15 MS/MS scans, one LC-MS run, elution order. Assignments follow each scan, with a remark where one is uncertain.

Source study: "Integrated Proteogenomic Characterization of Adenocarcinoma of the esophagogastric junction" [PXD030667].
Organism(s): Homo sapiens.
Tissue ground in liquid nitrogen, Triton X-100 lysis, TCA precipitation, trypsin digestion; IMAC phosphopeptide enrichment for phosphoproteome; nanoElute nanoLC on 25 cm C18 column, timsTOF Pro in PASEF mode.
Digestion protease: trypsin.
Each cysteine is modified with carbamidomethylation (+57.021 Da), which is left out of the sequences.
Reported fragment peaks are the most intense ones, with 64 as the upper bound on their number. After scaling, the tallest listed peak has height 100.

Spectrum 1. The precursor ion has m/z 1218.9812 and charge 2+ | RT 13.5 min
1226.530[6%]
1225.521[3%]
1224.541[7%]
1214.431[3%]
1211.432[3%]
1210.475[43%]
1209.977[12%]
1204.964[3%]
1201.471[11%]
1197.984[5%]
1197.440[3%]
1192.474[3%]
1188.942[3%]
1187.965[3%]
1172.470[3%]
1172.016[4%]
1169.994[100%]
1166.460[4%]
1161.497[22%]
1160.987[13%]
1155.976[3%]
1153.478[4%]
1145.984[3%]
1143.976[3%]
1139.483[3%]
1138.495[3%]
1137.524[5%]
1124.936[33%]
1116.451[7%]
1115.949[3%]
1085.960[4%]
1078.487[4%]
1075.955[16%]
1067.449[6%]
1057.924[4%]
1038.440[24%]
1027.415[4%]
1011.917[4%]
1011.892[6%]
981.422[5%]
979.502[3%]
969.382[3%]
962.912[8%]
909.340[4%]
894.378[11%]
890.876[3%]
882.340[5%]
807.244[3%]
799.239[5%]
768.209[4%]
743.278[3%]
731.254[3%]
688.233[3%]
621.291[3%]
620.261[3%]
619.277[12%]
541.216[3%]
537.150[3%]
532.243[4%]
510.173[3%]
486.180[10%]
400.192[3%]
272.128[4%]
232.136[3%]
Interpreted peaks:
* 232.14 = y2+ +GR
* 532.24 = y5+ +NEG
* 619.28 = y6+ +S
* 894.38 = y9+ +SST
* 981.42 = y10+ +S
* 1038.44 = y11+ +G
* 1137.52 = y12+ +V
* 1224.54 = y13+ +S
* 882.34 = y17++
* 1011.89 = y20++ +SGD
* 1124.94 = y22++ +PE
* 400.19 = y4-H2O+
* 890.88 = y18-H3PO4++
* 962.91 = y20-H3PO4++
* 1027.42 = y21-H3PO4++
* 1075.96 = y22-H3PO4++
* 1115.95 = y22-H2O++
* 1166.46 = y23-H2O++
* 541.22 = b6-H2O+
* 743.28 = b8-H3PO4+
* 1169.99 = prec-H3PO4++
* 1209.98 = prec-H2O++
* 1210.48 = prec-NH3++
* 486.18 = int(PESGD)
* 1116.45 = y22-H2O++ iso1
Best hit: STPESGDS[Phospho]DKESVGSSSTSNEGGR (probable, 90%); else STPESGDSDKES[Phospho]VGSSSTSNEGGR (outside chance, 5%)
The peaks do not settle the modification site.

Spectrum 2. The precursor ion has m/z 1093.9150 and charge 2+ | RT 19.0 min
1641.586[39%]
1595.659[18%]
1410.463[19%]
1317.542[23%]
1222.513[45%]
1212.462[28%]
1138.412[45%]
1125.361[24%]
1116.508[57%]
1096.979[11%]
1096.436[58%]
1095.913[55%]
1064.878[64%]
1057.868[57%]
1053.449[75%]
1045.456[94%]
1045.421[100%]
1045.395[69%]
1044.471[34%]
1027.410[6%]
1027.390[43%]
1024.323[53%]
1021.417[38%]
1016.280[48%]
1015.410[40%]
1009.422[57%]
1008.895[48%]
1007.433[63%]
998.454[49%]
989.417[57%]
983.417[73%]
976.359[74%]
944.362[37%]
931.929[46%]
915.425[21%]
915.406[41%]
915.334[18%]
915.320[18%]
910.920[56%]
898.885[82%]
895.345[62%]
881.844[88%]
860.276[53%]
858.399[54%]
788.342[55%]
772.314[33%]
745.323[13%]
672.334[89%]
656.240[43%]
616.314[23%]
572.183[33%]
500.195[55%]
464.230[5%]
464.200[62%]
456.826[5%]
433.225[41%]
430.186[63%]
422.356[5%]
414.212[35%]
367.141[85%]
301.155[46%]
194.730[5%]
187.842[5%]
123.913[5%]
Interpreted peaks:
* 672.33 = y7+
* 858.40 = y9+ +DA
* 915.43 = y10+ +G
* 1044.47 = y11+ +E
* 1317.54 = y14+ +SDA
* 301.16 = b3+ +NSV
* 430.19 = b4+ +E
* 772.31 = b8-H3PO4+
* 1045.40 = b11-H3PO4+
* 1125.36 = b11-H2O+
Best hit: NSVEGDS[Phospho]TSDAEGDAGPAGQDK (uncertain, 60%); else NSVEGDST[Phospho]SDAEGDAGPAGQDK (outside chance, 15%); else NSVEGDSTS[Phospho]DAEGDAGPAGQDK (outside chance, 10%)
The peaks do not settle the modification site.

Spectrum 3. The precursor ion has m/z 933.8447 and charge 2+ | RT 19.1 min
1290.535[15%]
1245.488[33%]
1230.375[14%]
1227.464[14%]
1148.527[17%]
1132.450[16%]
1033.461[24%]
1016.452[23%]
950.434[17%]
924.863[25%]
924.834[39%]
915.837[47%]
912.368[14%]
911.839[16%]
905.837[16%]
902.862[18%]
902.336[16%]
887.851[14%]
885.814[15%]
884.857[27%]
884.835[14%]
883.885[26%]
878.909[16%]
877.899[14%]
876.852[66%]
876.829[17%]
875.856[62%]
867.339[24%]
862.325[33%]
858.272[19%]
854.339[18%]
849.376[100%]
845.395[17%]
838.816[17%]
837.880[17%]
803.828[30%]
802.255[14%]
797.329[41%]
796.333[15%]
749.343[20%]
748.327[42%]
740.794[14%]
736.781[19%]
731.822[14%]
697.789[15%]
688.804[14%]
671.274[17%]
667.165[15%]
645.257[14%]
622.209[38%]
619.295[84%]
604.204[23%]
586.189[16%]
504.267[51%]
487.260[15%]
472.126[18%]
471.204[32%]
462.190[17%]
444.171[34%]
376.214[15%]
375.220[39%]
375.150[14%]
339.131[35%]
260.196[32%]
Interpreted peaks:
* 260.20 = y2+ +LK
* 375.22 = y3+ +D
* 504.27 = y4+ +E
* 619.30 = y5+ +D
* 748.33 = y6+ +E
* 849.38 = y7+ +T
* 950.43 = y8+ +T
* 1245.49 = y10+ +NT[Phospho]
* 375.15 = b4+
* 462.19 = b5+ +S
* 622.21 = b6+ +C
* 1033.46 = y9-H3PO4+
* 1227.46 = y10-H2O+
* 697.79 = y12-H3PO4++
* 444.17 = b5-H2O+
* 604.20 = b6-H2O+
* 1230.38 = b11-H2O+
* 884.86 = prec-H3PO4++
* 924.83 = prec-H2O++
Best hit: GSTESCNT[Phospho]TTEDEDLK (probable, 95%)

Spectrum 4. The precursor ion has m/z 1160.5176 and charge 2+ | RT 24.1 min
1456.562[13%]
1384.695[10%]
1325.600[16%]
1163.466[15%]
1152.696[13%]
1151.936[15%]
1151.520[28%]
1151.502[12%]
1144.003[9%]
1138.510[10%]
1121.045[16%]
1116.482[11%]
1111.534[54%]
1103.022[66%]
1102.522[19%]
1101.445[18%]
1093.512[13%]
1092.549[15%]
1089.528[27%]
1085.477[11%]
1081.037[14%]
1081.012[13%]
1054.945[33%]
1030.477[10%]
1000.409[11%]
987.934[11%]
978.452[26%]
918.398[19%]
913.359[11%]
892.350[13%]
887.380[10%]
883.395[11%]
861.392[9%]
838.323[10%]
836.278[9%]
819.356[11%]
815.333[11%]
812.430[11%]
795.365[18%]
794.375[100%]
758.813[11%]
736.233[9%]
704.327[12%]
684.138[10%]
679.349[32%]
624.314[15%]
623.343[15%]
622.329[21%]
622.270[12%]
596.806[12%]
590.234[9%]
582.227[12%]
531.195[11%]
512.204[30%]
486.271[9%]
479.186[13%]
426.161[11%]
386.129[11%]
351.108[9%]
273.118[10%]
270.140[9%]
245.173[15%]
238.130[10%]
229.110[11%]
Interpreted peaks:
* 512.20 = y4+
* 913.36 = y8+
* 1000.41 = y9+ +S
* 1101.45 = y10+ +T
* 918.40 = y17++
* 622.33 = b6+
* 679.35 = b7+ +G
* 794.38 = b8+ +D
* 978.45 = b10+ +PS
* 622.27 = y5-H2O+
* 838.32 = y7-H2O+
* 1111.53 = prec-H3PO4++
* 1151.52 = prec-H2O++
* 273.12 = int(SAN)
Best hit: VLSANHGDPSIQTSGSEQTS[Phospho]PK (favoured, 70%); else VLSANHGDPSIQTSGSEQT[Phospho]SPK (outside chance, 15%)
The peaks do not settle the modification site.

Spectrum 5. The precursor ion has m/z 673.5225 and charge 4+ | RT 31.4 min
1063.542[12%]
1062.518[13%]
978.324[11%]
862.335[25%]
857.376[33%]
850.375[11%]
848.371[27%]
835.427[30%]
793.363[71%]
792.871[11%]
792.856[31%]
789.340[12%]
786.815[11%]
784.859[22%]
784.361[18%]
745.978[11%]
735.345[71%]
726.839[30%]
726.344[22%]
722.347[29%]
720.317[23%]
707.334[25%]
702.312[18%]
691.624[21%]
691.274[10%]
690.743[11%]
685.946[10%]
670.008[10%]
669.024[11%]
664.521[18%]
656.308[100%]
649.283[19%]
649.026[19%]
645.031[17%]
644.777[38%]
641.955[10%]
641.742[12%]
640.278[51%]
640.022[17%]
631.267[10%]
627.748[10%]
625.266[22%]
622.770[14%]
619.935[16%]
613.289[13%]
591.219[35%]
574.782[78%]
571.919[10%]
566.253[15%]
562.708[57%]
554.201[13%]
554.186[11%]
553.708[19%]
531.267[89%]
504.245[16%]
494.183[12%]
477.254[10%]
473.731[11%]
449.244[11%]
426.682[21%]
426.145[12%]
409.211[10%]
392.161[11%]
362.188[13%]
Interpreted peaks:
* 449.24 = y3+ +HHR
* 722.35 = y5+ +SW
* 835.43 = y6+ +I
* 531.27 = y8++ +PE
* 574.78 = y9++ +S
* 656.31 = y10++ +Y
* 735.35 = y12++ +GT
* 792.86 = y13++ +D
* 857.38 = y14++ +E
* 571.92 = y14+++
* 625.27 = y15+++ +C
* 978.32 = b7+
* 554.19 = b8++ +E
* 690.74 = b11++ +DGT
* 409.21 = y6-H2O++
* 473.73 = y7-H2O++
* 726.34 = y12-H2O++
* 726.84 = y12-NH3++
* 784.36 = y13-NH3++
* 848.37 = y14-H2O++
* 504.25 = b4-H2O+
* 720.32 = b6-H3PO4+
* 562.71 = b9-H3PO4++
* 591.22 = b10-H3PO4++
* 641.74 = b11-H3PO4++
* 649.03 = prec-H3PO4++++
* 669.02 = prec-H2O++++
* 784.86 = y13-NH3++ iso1
Best hit: EKTYS[Phospho]ECEDGTYSPEISWHHR (uncertain, 60%); else EKT[Phospho]YSECEDGTYSPEISWHHR (outside chance, 35%); else EKTY[Phospho]SECEDGTYSPEISWHHR (outside chance, 5%)
The peaks do not settle the modification site.

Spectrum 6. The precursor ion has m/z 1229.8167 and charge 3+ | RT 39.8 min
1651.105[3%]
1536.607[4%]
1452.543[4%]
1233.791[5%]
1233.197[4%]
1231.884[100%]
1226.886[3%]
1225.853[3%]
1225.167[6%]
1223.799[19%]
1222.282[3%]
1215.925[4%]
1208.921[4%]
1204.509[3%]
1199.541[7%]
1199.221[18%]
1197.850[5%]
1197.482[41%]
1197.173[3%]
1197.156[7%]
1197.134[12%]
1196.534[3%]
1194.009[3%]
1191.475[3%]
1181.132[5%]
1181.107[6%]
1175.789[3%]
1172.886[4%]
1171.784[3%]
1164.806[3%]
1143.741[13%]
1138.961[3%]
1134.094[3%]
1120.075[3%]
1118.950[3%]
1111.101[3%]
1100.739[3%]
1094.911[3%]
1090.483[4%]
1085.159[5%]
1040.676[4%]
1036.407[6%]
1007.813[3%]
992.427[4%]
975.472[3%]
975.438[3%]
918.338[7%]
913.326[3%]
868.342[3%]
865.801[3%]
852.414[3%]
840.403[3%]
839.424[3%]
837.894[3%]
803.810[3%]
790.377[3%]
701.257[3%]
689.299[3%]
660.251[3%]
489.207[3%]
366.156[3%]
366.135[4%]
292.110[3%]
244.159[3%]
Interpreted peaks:
* 689.30 = y7+
* 1452.54 = y13+
* 660.25 = b6+
* 918.34 = b8+ +EE
* 803.81 = b14++
* 868.34 = b15++ +E
* 1197.16 = prec-H3PO4+++
* 1223.80 = prec-H2O+++
Best hit: TRDDGDEEGLLTHS[Phospho]EEELEHS[Phospho]QDTDADDGALQ (outside chance, 20%); else TRDDGDEEGLLT[Phospho]HSEEELEHS[Phospho]QDTDADDGALQ (outside chance, 15%); else TRDDGDEEGLLTHS[Phospho]EEELEHSQDT[Phospho]DADDGALQ (outside chance, 10%); else TRDDGDEEGLLT[Phospho]HSEEELEHSQDT[Phospho]DADDGALQ (outside chance, 5%)
The peaks do not settle the modification site.

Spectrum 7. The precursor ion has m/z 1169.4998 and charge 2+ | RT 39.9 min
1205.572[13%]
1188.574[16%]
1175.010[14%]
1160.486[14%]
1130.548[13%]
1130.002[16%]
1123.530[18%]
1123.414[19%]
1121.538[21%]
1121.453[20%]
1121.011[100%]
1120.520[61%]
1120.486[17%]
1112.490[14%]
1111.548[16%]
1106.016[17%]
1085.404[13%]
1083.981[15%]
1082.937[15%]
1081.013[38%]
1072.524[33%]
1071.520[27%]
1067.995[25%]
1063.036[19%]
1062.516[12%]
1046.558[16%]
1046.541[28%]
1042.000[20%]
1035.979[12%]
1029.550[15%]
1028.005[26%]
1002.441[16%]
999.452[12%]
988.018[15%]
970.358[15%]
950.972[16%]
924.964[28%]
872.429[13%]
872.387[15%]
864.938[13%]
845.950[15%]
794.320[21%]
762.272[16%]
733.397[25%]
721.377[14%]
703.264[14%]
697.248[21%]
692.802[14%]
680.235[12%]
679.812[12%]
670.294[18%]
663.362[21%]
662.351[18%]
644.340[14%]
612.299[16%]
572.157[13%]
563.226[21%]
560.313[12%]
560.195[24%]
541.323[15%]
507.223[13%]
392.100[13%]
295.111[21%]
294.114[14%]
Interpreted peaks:
* 662.35 = y6+
* 1046.56 = y10+
* 392.10 = b3+ +S[Phospho]HS
* 560.20 = b5+ +PA
* 697.25 = b6+ +H
* 563.23 = b11++
* 644.34 = y6-H2O+
* 924.96 = y19-H3PO4++
* 294.11 = b3-H3PO4+
* 670.29 = b7-H3PO4+
* 1120.52 = prec-H3PO4++
* 1160.49 = prec-H2O++
Best hit: S[Phospho]HSPAHASNVGS[Phospho]PLSSPLSSMK (uncertain, 60%); else S[Phospho]HSPAHAS[Phospho]NVGSPLSSPLSSMK (outside chance, 15%); else SHS[Phospho]PAHASNVGS[Phospho]PLSSPLSSMK (outside chance, 5%)
The peaks do not settle the modification site.

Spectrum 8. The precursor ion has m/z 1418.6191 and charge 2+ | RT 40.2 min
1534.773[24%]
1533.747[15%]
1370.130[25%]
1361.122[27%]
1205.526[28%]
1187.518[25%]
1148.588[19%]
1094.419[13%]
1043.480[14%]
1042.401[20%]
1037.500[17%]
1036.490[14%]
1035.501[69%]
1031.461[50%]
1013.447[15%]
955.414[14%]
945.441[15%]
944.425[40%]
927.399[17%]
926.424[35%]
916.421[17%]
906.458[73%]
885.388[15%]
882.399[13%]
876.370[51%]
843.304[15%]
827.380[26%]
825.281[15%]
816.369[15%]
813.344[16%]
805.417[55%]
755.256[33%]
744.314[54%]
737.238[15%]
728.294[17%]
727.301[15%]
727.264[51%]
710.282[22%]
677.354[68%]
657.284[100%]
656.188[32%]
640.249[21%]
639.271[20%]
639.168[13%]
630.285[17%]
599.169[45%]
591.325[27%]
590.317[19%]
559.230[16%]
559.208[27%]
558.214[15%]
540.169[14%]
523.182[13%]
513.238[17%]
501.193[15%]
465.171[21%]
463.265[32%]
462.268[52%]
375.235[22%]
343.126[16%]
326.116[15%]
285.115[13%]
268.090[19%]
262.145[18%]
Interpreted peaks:
* 262.15 = y2+ +SR
* 375.24 = y3+ +L
* 462.27 = y4+ +S
* 590.32 = y5+ +Q
* 677.35 = y6+ +S
* 805.42 = y7+ +Q
* 906.46 = y8+ +T
* 1035.50 = y9+ +E
* 1148.59 = y10+ +L
* 1533.75 = y14+
* 599.17 = b5+
* 656.19 = b6+ +G
* 755.26 = b7+ +V
* 1042.40 = b10+ +SSL
* 285.12 = b3-H3PO4+
* 501.19 = b5-H3PO4+
* 558.21 = b6-H3PO4+
* 639.17 = b6-NH3+
* 657.28 = b7-H3PO4+
* 737.24 = b7-H2O+
* 744.31 = b8-H3PO4+
* 944.43 = b10-H3PO4+
* 1031.46 = b11-H3PO4+
* 1205.53 = b13-H3PO4+
* 727.26 = a7+
Best hit: S[Phospho]QSSEGVSSLSSSPSNSLETQSQSLSR (favoured, 65%); else SQS[Phospho]SEGVSSLSSSPSNSLETQSQSLSR (outside chance, 20%); else SQSS[Phospho]EGVSSLSSSPSNSLETQSQSLSR (outside chance, 10%)
The peaks do not settle the modification site.

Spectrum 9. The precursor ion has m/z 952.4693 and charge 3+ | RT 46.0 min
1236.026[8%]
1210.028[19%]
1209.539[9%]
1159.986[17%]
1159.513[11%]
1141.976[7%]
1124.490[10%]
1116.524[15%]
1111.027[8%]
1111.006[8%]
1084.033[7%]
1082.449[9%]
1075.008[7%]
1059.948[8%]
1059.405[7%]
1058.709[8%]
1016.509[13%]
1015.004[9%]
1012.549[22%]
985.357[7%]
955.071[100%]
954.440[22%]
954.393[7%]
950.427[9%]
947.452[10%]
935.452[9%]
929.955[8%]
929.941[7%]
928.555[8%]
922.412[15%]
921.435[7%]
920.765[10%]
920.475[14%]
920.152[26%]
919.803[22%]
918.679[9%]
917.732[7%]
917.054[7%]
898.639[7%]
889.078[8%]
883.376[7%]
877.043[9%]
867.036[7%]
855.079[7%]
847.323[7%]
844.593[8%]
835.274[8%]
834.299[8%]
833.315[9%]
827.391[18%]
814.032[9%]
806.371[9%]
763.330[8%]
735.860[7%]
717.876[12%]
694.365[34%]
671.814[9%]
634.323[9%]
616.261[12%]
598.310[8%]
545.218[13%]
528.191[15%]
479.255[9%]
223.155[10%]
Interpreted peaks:
* 827.39 = y7+
* 694.37 = y13++
* 833.32 = b8+
* 1059.41 = b10+ +PE
* 1015.00 = b20++
* 616.26 = y5-NH3+
* 919.80 = prec-H3PO4+++
Best hit: S[Phospho]HSGPSSLPEAPLKPPGPLVPPDQQDK (uncertain, 55%)

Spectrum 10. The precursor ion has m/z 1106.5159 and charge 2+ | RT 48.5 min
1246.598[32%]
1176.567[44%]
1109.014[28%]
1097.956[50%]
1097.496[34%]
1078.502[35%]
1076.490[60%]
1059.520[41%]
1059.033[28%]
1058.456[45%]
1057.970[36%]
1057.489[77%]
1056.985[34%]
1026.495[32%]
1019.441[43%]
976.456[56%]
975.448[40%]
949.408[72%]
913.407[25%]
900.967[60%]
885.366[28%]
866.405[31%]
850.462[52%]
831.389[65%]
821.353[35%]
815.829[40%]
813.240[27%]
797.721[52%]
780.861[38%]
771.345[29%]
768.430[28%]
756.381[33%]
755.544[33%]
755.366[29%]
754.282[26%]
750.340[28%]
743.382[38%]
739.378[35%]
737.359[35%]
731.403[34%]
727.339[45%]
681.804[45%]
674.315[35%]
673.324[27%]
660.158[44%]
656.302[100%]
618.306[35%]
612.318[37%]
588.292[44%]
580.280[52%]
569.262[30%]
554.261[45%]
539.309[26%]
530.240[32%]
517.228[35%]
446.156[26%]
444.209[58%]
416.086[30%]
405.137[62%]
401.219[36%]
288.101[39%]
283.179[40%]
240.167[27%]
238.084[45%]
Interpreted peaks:
* 673.32 = y6+
* 831.39 = y8+ +AS
* 975.45 = y10+ +GS
* 1076.49 = y11+ +T
* 588.29 = y12++ +V
* 1246.60 = y13+ +A
* 850.46 = y17++
* 416.09 = b3+ +T[Phospho]M[Oxidation]S
* 754.28 = b6+ +PIQ
* 569.26 = y5-NH3+
* 530.24 = y11-NH3++
* 656.30 = b6-H3PO4+
* 755.37 = b7-H3PO4+
* 949.41 = b8-NH3+
* 1097.50 = prec-H2O++
Best hit: T[Phospho]M[Oxidation]SPIQVLAVTGSASSPEQGR (uncertain, 60%); else TM[Oxidation]S[Phospho]PIQVLAVTGSASSPEQGR (uncertain, 40%)
The peaks do not settle the modification site.

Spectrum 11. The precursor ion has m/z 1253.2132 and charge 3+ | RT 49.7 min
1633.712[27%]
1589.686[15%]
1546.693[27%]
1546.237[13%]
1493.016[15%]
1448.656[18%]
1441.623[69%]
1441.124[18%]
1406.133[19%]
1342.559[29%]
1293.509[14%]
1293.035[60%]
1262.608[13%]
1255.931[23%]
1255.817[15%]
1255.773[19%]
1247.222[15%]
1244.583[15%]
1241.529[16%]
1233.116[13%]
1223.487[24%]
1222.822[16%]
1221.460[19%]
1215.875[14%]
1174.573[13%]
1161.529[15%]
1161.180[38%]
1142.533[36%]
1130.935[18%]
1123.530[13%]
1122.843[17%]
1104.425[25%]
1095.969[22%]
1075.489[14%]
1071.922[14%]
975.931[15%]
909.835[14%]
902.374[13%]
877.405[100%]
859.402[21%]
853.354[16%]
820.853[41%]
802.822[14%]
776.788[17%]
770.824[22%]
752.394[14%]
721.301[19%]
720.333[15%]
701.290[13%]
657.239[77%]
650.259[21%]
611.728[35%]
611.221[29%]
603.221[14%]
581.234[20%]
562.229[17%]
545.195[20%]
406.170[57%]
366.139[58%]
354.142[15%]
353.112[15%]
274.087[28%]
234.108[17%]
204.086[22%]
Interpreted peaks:
* 820.85 = y14++
* 902.37 = y15++ +Y
* 1441.12 = y26++
* 1589.69 = y29++ +SPL
* 406.17 = b3+ +NYQ
* 877.41 = b8+
* 1075.49 = b10+ +PT
* 1174.57 = b11+ +V
* 1448.66 = y27-H3PO4++
* 562.23 = b5-H2O+
* 859.40 = b8-H2O+
* 1247.22 = prec-H2O+++
Best hit: NYQSSSPLPTVGSSYSSPDYSLQHFSSS[Phospho]PESQAR (outside chance, 30%); else NYQSSSPLPTVGSSYSSPDYSLQHFSS[Phospho]SPESQAR (outside chance, 10%); else NYQSSSPLPTVGSSYSSPDYSLQHFSSSPES[Phospho]QAR (outside chance, 10%); else NYQSSSPLPTVGSSYSSPDYSLQHFS[Phospho]SSPESQAR (outside chance, 10%)
The peaks do not settle the modification site.

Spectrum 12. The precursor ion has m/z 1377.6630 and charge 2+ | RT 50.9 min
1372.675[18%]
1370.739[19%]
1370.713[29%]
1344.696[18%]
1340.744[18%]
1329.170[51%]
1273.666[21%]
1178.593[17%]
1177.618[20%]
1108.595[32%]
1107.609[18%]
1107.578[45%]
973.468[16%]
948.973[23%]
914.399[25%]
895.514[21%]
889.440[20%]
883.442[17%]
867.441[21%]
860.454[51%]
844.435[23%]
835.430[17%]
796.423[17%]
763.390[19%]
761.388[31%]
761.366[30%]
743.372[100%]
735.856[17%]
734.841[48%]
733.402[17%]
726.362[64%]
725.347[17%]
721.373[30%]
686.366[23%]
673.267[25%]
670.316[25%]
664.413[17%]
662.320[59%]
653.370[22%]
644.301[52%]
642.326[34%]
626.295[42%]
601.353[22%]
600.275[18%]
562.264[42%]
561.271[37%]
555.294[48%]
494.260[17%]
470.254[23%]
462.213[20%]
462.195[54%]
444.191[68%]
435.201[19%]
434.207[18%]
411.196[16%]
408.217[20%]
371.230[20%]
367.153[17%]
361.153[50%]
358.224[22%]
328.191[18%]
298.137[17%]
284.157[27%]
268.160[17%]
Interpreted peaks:
* 555.29 = y5+
* 895.51 = y8+ +VLQ
* 1107.58 = y10+ +PD
* 734.84 = y13++ +PPS[Phospho]
* 462.20 = b4+
* 561.27 = b5+ +V
* 662.32 = b6+ +T
* 761.39 = b7+ +V
* 860.45 = b8+ +V
* 1273.67 = y12-H3PO4+
* 1370.71 = y13-H3PO4+
* 721.37 = y14-H3PO4++
* 761.37 = y14-H2O++
* 284.16 = b3-H2O+
* 444.19 = b4-H2O+
* 644.30 = b6-H2O+
* 743.37 = b7-H2O+
* 434.21 = a4+
* 298.14 = int(PEA)
* 361.15 = int(VTC)
Best hit: TVTCVTVVEPEAPPS[Phospho]PDVLQAATHR (probable, 90%)

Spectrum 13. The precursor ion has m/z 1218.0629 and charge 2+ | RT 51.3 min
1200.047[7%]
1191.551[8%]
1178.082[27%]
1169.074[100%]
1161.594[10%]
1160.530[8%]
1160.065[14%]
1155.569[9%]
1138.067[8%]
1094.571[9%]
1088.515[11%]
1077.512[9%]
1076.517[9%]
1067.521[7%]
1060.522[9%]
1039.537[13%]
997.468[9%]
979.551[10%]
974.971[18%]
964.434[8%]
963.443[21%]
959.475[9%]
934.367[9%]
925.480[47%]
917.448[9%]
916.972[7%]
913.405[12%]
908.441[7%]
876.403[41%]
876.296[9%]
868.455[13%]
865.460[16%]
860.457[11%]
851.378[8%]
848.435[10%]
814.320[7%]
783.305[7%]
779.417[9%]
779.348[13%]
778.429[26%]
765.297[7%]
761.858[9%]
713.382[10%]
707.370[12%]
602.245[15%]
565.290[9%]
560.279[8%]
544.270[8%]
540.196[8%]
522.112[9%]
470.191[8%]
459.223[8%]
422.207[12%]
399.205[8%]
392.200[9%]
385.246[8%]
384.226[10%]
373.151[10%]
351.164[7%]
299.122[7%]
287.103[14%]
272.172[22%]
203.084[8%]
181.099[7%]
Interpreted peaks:
* 272.17 = y2+ +PR
* 779.35 = y6+
* 876.40 = y7+ +P
* 963.44 = y8+ +S
* 1076.52 = y9+ +I
* 1191.55 = y10+ +D
* 761.86 = y13++ +TVM
* 917.45 = y16++ +PTL
* 1088.52 = y19++ +IDN
* 602.25 = b6+
* 778.43 = y7-H3PO4+
* 865.46 = y8-H3PO4+
* 868.46 = y16-H3PO4++
* 908.44 = y16-H2O++
* 925.48 = y17-H3PO4++
* 1039.54 = y19-H3PO4++
* 470.19 = b5-H2O+
* 783.31 = b8-NH3+
* 1169.07 = prec-H3PO4++
* 459.22 = int(VMDI)
* 1077.51 = y9+ iso1
Best hit: GSDIDNPTLTVMDISPPSRS[Phospho]PR (probable, 85%); else GSDIDNPTLTVMDISPPS[Phospho]RSPR (outside chance, 5%)
The peaks do not settle the modification site.

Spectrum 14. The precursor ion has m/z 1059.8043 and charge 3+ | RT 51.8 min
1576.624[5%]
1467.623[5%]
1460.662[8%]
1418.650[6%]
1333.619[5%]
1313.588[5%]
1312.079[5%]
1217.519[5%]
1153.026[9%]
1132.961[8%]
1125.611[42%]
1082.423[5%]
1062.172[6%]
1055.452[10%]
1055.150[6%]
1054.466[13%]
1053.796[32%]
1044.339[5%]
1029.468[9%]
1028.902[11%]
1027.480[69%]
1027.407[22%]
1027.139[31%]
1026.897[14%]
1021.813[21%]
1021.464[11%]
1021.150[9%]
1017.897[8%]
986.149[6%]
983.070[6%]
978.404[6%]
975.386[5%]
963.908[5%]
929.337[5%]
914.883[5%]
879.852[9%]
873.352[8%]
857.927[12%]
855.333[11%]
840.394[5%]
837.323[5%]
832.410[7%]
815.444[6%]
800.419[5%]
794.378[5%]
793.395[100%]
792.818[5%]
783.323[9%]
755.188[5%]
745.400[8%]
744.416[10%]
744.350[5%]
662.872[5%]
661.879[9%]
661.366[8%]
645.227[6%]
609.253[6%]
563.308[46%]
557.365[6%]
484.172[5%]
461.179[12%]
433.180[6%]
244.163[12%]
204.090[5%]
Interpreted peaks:
* 244.16 = y2+ +PK
* 557.37 = y5+ +VTL
* 815.44 = y7+ +EE
* 1125.61 = y10+ +PNV
* 563.31 = y10++
* 661.37 = y12++ +PV
* 793.40 = y14++ +PS[Phospho]
* 857.93 = y15++ +E
* 1153.03 = y20++
* 645.23 = b5+
* 873.35 = b7+ +DL
* 1217.52 = b10+ +TKD
* 609.25 = b10++
* 1026.90 = b17++
* 1467.62 = b25++
* 744.42 = y14-H3PO4++
* 1029.47 = y18-H2O++
* 855.33 = b7-H2O+
* 879.85 = b15-H3PO4++
* 1017.90 = b17-H2O++
* 1418.65 = b25-H3PO4++
* 1027.14 = prec-H3PO4+++
* 1053.80 = prec-H2O+++
* 461.18 = int(PS[Phospho]PV)
* 1027.41 = b17++ iso1
* 1027.48 = prec-H3PO4+++ iso1
Best hit: EEEQEDLTKDMDEPS[Phospho]PVPNVEEVTLPK (probable, 90%)

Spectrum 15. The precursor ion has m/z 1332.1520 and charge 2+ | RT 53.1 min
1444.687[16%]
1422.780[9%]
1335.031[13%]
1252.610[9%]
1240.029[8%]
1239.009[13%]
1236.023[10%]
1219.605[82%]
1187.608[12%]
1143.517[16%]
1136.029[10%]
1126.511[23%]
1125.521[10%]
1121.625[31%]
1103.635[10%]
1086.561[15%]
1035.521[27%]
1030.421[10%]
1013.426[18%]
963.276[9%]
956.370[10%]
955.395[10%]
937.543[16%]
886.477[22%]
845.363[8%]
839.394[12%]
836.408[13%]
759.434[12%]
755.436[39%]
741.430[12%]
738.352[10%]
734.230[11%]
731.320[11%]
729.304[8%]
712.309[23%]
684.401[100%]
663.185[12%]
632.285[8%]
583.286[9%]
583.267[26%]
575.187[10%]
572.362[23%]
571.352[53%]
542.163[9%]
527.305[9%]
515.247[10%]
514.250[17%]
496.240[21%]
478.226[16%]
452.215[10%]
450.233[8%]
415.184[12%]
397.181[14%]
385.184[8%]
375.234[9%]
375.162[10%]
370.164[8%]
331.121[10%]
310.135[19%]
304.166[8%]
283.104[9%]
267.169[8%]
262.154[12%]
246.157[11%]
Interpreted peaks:
* 262.15 = y2+ +SR
* 375.23 = y3+ +L
* 571.35 = y5+ +PV
* 738.35 = y6+ +S[Phospho]
* 839.39 = y7+ +T
* 1035.52 = y9+ +PV
* 1219.61 = y11+ +PS
* 415.18 = b4+
* 514.25 = b5+ +V
* 1030.42 = b10+
* 1143.52 = b11+ +I
* 1444.69 = b14+ +STI
* 741.43 = y7-H3PO4+
* 937.54 = y9-H3PO4+
* 1121.63 = y11-H3PO4+
* 1422.78 = y14-H3PO4+
* 310.14 = b3-H2O+
* 496.24 = b5-H2O+
* 583.27 = b6-H2O+
* 712.31 = b7-H2O+
* 955.40 = b9-H2O+
* 956.37 = b9-NH3+
* 1013.43 = b10-NH3+
* 1125.52 = b11-H2O+
* 1126.51 = b11-NH3+
Best hit: EPTSVSENEGISTIPSPVTS[Phospho]PVLSR (probable, 90%)